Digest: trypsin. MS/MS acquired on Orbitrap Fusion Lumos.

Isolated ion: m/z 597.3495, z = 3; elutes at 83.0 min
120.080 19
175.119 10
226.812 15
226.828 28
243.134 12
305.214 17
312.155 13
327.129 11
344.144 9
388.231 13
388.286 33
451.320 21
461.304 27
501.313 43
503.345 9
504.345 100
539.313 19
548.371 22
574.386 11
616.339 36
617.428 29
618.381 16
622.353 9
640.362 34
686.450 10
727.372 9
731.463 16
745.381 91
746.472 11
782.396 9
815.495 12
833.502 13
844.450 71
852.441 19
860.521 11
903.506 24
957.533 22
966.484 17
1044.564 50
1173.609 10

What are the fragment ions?
y1: 175.119
int LE: 243.134
intact tag: 305.214
int VED: 344.144
y3: 388.231
y4: 501.313
b2: 504.345
y5: 616.339
b3: 617.428
y6-H2O: 727.372
y6: 745.381
b4: 746.472
b5-H2O: 815.495
b5: 833.502
y7: 844.450
y8: 957.533
y9: 1044.564
y10: 1173.609

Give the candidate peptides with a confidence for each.
AK(tmtpro)LESLVEDLVNR
Conf.: firm, 99%
Other possibilities: none found

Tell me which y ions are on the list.
y1, y3, y4, y5, y6, y7, y8, y9 and y10.

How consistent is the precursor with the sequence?
Compared with the calculated m/z (597.3496), the error amounts to -0.2 ppm.

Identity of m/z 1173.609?
Identity of m/z 1173.609: y10 - the last 10 residues (ESLVEDLVNR), charge 1+.